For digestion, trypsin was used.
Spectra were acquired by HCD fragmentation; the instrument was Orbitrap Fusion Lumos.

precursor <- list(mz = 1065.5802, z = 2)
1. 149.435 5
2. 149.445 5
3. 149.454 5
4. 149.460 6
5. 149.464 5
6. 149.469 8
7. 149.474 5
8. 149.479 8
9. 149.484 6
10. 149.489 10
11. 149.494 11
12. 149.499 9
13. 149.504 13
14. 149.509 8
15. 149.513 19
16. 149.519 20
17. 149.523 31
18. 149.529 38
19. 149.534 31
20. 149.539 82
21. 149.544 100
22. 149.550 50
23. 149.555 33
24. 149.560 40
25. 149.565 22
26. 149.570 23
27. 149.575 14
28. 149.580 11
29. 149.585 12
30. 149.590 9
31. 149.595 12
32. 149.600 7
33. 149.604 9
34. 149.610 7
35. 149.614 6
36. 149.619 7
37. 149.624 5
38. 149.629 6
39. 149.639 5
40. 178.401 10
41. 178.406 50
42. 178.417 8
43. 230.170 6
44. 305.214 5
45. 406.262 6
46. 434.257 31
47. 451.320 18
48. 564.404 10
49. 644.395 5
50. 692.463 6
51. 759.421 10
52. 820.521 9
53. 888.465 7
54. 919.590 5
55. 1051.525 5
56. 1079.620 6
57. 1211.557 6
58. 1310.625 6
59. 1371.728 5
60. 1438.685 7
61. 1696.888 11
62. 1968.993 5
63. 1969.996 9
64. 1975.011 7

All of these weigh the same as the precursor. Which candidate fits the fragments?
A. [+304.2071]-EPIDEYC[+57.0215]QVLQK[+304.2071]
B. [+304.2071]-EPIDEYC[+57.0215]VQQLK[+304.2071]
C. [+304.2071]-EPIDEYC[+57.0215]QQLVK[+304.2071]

B
The counts of b and y ions that match are 13 for A, 16 for B and 11 for C.

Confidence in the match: 90%
Ions assigned:
b1 434.257
y1 451.320
y11 1696.888
b4 759.421
y2 564.404
y4 820.521
b5 888.465
b9 1438.685
b8 1310.625
y3 692.463
b7 1211.557
a1 406.262
y6 1079.620
y5 919.590
y8 1371.728
intact tag 305.214
b3 644.395
b6 1051.525